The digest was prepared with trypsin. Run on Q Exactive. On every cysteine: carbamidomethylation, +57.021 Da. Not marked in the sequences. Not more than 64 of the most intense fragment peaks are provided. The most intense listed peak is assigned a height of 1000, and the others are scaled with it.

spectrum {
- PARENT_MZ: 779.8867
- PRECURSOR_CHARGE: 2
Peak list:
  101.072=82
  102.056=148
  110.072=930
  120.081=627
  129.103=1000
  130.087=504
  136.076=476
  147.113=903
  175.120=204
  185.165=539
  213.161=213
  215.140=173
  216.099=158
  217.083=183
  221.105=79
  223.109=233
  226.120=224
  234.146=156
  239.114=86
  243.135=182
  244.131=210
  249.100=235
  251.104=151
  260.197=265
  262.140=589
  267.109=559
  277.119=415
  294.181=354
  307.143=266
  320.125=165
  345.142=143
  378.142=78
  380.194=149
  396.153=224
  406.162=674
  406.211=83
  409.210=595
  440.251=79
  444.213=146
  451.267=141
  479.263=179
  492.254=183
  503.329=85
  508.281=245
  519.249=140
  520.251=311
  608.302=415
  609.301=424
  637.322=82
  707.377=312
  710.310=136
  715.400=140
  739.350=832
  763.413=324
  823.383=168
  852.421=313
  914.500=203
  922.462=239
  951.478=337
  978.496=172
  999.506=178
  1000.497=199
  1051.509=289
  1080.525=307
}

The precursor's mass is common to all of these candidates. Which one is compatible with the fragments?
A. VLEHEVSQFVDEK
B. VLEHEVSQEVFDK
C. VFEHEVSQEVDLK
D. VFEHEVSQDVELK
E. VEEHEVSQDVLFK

It's B: VLEHEVSQEVFDK. b and y ions matched: 11 for A, 15 for B, 2 for C, 2 for D and 2 for E.

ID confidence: high
Fragment matches:
y1 147.113
y2 262.140
y3 409.210
y4 508.281
y5 637.322
y7 852.421
y8 951.478
y9 1080.525
y10²⁺ 609.301
b2 213.161
b4 479.263
b5 608.302
b6 707.377
b8 922.462
b9 1051.509
y1-H2O 129.103
y1-NH3 130.087
y2-H2O 244.131
a2 185.165
a4 451.267
internal LE-CO 215.140
internal SQ 216.099
internal EH-CO 239.114
internal LE 243.135
internal EH-H2O 249.100
internal EH 267.109
internal SQE 345.142
internal EHE-H2O 378.142
internal LEH 380.194
internal EHE 396.153
internal EVSQ 444.213
imm(Q) 101.072
imm(E) 102.056
imm(H) 110.072
imm(F) 120.081